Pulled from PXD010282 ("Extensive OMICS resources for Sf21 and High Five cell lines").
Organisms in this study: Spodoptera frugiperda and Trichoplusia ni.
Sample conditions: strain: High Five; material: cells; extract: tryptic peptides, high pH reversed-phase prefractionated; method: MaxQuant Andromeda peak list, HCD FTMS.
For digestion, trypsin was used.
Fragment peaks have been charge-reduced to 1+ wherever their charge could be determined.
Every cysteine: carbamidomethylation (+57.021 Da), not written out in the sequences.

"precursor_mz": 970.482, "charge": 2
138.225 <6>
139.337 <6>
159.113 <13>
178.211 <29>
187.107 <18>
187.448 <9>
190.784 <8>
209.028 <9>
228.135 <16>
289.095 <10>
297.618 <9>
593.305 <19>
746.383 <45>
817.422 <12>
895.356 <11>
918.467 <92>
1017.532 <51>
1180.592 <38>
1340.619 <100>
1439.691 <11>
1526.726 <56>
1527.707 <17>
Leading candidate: SVVQSVCYVTAGSAVGEAR (0.99)
Modifications: only the fixed ones; Chemical formula: C81H134N24O29S; Monoisotopic mass: 1938.9469 Da; Backbone bonds with an ion: 9 of 18; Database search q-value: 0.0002; From protein: Diphthine--ammonia ligase (LOC113496068, A0A7E5VRQ0); Location: 549-567; Taxon: Trichoplusia ni
Labelled peaks: 159.113 a2; 187.107 b2; 228.135 int. VQ; 746.383 y8; 817.422 y9; 918.467 y10; 1017.532 y11; 1180.592 y12; 1340.619 y13; 1439.691 y14; 1526.726 y15